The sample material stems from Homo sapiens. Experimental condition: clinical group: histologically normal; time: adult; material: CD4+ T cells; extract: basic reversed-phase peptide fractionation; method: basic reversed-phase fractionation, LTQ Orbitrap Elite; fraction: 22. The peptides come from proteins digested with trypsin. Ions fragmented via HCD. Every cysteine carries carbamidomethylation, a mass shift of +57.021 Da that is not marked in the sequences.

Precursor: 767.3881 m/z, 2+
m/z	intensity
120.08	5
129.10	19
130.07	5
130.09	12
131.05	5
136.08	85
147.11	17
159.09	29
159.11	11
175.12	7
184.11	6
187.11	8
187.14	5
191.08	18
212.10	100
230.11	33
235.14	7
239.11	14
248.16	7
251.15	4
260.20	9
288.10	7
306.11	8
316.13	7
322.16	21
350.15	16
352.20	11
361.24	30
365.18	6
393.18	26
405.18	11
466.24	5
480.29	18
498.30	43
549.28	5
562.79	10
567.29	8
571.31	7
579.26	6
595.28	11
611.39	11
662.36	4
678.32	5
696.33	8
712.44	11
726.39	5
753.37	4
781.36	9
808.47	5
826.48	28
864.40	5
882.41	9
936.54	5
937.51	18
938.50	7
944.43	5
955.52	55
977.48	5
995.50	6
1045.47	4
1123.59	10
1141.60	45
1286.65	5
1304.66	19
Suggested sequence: (carb)-SVYWENTLHTLK, 99%
Mods: carbamylation on the N-terminus; Theoretical neutral mass: 1532.7623 Da; Precursor mass error: -0.5 ppm; Bond coverage: 11 of 11; Taxon: Homo sapiens
Matched peaks:
120.08	5	?
129.10	19	y1-H2O
130.07	5	?
130.09	12	y1-NH3
131.05	5	b1
136.08	85	Y immonium
147.11	17	y1
159.09	29	W immonium
159.11	11	?
175.12	7	?
184.11	6	?
187.11	8	?
187.14	5	?
191.08	18	?
212.10	100	b2-H2O
230.11	33	b2
235.14	7	?
239.11	14	internal-HT
248.16	7	?
251.15	4	internal-LH
260.20	9	y2
288.10	7	?
306.11	8	?
316.13	7	internal-WE
322.16	21	internal-YW-CO
350.15	16	internal-YW
352.20	11	internal-TLH
361.24	30	y3
365.18	6	a3
393.18	26	b3
405.18	11	?
466.24	5	internal-NTLH
480.29	18	y4-H2O
498.30	43	y4
549.28	5	?
562.79	10	y9-NH3++
567.29	8	?
571.31	7	y9++
579.26	6	b4
595.28	11	?
611.39	11	y5
662.36	4	?
678.32	5	?
696.33	8	?
712.44	11	y6
726.39	5	?
753.37	4	?
781.36	9	?
808.47	5	y7-H2O
826.48	28	y7
864.40	5	?
882.41	9	?
936.54	5	?
937.51	18	y8-H2O
938.50	7	y8-NH3
944.43	5	?
955.52	55	y8
977.48	5	?
995.50	6	?
1045.47	4	?
1123.59	10	y9-H2O
1141.60	45	y9
1286.65	5	y10-H2O
1304.66	19	y10